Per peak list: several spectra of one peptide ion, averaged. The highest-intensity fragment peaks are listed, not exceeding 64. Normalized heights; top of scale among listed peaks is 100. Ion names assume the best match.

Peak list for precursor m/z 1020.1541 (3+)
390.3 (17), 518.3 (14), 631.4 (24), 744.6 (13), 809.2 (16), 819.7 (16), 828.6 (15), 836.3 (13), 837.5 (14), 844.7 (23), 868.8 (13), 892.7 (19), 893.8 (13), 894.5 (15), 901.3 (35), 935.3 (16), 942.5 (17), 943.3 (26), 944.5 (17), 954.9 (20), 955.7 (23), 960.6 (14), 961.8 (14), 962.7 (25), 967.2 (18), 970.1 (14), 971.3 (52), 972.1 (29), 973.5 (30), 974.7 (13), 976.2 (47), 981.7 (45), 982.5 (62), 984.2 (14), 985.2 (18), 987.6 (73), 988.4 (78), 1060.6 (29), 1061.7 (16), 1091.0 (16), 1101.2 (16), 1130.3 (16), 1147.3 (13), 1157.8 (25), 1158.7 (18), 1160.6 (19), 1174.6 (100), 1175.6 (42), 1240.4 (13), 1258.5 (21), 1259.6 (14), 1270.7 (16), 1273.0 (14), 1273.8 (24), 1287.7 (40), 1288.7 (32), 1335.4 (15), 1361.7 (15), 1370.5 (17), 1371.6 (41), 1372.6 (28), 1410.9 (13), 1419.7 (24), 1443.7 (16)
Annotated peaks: {"390.3": "y4", "518.3": "y5 +Q", "631.4": "y6 +L", "744.6": "y7 +I", "973.5": "y9 +ND", "1060.6": "y10 +S", "1174.6": "y11 +N", "1287.7": "y12 +I", "809.2": "y15²⁺ +NSQ", "844.7": "y16²⁺ +A", "901.3": "y17²⁺ +I", "1273.0": "y24²⁺", "1258.5": "b11", "1371.6": "b12 +I", "1335.4": "b24²⁺", "1160.6": "b11-H3PO4", "1240.4": "b11-H2O", "837.5": "b16-H3PO4²⁺", "987.6": "prec-H3PO4³⁺", "974.7": "y9 isotope", "1061.7": "y10 isotope", "1175.6": "y11 isotope", "1259.6": "b11 isotope", "1288.7": "y12 isotope", "1372.6": "b12 isotope"}
ID: AFS[Phospho]KDNNSNSIIANSQINSNDILQSVGK - 60%; alternatively AFSKDNNS[Phospho]NSIIANSQINSNDILQSVGK - 30%; alternatively AFSKDNNSNS[Phospho]IIANSQINSNDILQSVGK - 5%
The doubt is over which residue is modified.

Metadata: The sample material stems from Plasmodium falciparum. Ions fragmented via CID. Fragment m/z values are accurate only to about 0.5.